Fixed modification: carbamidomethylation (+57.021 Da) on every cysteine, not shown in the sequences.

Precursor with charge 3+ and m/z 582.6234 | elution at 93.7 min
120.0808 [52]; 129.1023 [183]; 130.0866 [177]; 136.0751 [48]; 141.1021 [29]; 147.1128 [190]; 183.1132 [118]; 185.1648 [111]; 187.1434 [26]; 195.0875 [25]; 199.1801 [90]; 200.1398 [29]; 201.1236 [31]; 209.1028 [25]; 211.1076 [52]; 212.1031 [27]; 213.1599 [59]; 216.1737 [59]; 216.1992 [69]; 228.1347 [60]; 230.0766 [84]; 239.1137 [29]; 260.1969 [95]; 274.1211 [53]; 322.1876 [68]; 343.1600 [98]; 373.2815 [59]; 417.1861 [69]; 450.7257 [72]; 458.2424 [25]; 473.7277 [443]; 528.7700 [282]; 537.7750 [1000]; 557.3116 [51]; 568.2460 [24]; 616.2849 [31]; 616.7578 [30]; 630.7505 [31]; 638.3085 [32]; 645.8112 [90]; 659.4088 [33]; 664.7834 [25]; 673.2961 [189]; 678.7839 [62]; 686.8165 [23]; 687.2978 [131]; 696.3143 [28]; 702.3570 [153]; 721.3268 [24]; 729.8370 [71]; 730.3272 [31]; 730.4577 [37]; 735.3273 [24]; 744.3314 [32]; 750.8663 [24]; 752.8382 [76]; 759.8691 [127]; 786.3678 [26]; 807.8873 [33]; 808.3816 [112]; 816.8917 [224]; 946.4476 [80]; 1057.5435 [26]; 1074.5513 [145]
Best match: unidentified
Measured neutral mass: 1744.848 Da

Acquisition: Sample organism: Streptococcus mutans serotype C. The sample was digested using trypsin. MS/MS acquired on Q Exactive HF.